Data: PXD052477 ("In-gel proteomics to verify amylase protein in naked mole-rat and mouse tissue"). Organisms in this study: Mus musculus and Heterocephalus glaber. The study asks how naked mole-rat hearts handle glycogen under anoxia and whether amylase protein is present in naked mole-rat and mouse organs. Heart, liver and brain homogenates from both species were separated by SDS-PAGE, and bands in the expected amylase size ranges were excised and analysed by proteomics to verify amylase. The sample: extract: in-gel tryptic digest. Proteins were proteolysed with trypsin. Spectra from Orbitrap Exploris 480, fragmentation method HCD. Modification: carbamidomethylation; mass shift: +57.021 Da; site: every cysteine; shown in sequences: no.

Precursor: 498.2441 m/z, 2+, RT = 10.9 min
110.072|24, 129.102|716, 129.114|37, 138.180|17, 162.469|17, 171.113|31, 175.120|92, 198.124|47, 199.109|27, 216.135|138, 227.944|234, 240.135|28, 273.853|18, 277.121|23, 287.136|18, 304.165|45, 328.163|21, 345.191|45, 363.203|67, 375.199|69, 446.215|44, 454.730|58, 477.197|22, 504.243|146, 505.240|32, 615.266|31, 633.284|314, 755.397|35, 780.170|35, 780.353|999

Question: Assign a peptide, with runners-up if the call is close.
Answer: SKFEEAER
Estimated confidence: 0.99
Not ruled out: none close

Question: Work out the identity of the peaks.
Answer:
| m/z | ion |
|---|---|
| 780.353 | y6 |
| 633.284 | y5 |
| 504.243 | y4 |
| 216.135 | b2 |
| 175.120 | y1 |
| 375.199 | y3 |
| 363.203 | b3 |
| 454.730 | y7 2+ |
| 198.124 | b2-H2O |
| 345.191 | b3-H2O |
| 304.165 | y2 |
| 446.215 | y7-NH3 2+ |
| 129.114 | imm R |
| 615.266 | y5-H2O |
| 199.109 | b2-NH3 |
| 277.121 | int. FE |
| 477.197 | int. FEEA |
| 287.136 | y2-NH3 |

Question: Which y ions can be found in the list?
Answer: y1, y2, y3, y4, y5, y6 and y7.

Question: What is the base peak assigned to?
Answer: Identity of m/z 780.353: y6 - the last 6 residues (FEEAER), charge 1+.

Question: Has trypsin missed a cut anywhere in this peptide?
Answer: 1 in total, after K2.